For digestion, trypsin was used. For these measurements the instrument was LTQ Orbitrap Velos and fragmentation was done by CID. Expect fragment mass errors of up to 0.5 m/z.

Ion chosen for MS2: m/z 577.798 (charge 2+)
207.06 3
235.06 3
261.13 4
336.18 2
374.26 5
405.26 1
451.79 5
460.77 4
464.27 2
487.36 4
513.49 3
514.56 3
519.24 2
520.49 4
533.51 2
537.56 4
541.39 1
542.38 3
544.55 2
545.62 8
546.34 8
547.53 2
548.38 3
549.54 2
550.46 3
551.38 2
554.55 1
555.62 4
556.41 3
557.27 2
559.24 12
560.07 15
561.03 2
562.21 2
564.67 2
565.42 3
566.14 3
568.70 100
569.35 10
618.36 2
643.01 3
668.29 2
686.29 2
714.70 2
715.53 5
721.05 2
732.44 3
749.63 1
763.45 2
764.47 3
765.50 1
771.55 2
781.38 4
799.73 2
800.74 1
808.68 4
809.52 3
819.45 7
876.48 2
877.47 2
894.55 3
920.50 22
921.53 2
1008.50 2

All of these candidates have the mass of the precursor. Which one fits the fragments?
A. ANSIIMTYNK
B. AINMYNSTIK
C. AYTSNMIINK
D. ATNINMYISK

Answer C: AYTSNMIINK. In terms of matched b and y ions, the counts are 4 for A, 3 for B, 16 for C and 5 for D.

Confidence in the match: 0.99
Assigned peaks: 568.70 prec-H2O++, 920.50 y8, 819.45 y7, 374.26 y3, 460.77 y8++, 261.13 y2, 487.36 y4, 781.38 b7, 207.06 a2, 894.55 b8, 235.06 b2, 732.44 y6, 618.36 y5, 336.18 b3, 876.48 b8-H2O, 668.29 b6, 1008.50 b9, 519.24 b5-H2O, 763.45 b7-H2O, 921.53 y8 isotope